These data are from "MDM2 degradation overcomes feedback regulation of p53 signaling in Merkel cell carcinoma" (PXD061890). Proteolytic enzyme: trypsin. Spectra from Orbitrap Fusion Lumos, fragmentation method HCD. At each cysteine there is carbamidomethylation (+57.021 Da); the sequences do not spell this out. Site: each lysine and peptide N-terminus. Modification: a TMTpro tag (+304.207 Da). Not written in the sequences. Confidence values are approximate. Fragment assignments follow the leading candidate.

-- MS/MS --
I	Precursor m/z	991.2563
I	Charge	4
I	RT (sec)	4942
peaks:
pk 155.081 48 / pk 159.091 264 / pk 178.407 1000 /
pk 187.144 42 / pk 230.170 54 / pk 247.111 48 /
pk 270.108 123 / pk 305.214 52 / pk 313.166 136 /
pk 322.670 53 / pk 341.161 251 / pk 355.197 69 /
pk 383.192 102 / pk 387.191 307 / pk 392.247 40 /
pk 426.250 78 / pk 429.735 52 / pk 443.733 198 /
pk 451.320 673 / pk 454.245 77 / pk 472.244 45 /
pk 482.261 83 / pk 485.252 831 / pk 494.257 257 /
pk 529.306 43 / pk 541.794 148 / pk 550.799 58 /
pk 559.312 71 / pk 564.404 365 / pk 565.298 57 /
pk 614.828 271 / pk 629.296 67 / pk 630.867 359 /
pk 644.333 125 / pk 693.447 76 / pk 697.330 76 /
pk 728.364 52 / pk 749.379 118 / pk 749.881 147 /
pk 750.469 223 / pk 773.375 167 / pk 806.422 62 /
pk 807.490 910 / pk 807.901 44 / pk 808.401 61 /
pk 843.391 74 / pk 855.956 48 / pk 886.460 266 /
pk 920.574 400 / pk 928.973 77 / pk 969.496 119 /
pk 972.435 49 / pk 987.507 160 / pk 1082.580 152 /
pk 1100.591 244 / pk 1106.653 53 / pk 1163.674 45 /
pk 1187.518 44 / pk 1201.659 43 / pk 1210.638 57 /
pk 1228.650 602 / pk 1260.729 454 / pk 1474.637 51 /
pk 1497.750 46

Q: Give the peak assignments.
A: 451.320 -> y1 +K | 564.404 -> y2 +L | 693.447 -> y3 +E | 750.469 -> y4 +G | 807.490 -> y5 +G | 920.574 -> y6 +L | 1106.653 -> y7 +W | 1163.674 -> y8 +G | 1260.729 -> y9 +P | 630.867 -> y9++ | 392.247 -> b1 +S | 529.306 -> b2 +H | 644.333 -> b3 +D | 322.670 -> b3++ | 773.375 -> b4 +E | 387.191 -> b4++ | 886.460 -> b5 +I | 443.733 -> b5++ | 987.507 -> b6 +T | 494.257 -> b6++ | 1100.591 -> b7 +I | 550.799 -> b7++ | 1228.650 -> b8 +Q | 614.828 -> b8++ | 1497.750 -> b11 +PGD | 749.379 -> b11++ | 928.973 -> b14++ +IVM(+15.99) | 969.496 -> b6-H2O | 485.252 -> b6-H2O++ | 1082.580 -> b7-H2O | 541.794 -> b7-H2O++ | 1210.638 -> b8-H2O | 155.081 -> PG internal | 247.111 -> VM(+15.99) internal | 270.108 -> PGD internal | 341.161 -> PGW internal | 383.192 -> PGDI internal | 454.245 -> PGWL internal | 482.261 -> PGDIV internal | 629.296 -> PGDIVM(+15.99) internal | 159.091 -> imm. W | 305.214 -> whole tag | 749.881 -> b11++ isotope

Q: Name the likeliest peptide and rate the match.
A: SHDEITIQPGDIVM(+15.99)VDESQTGEPGWLGGELK
Posterior probability: 99%
Not ruled out: -

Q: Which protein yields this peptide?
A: Isoform 3 of Intersectin-1 (ITSN1, Q15811-3), residues 755 to 785 (other genes whose proteins hold it: 5).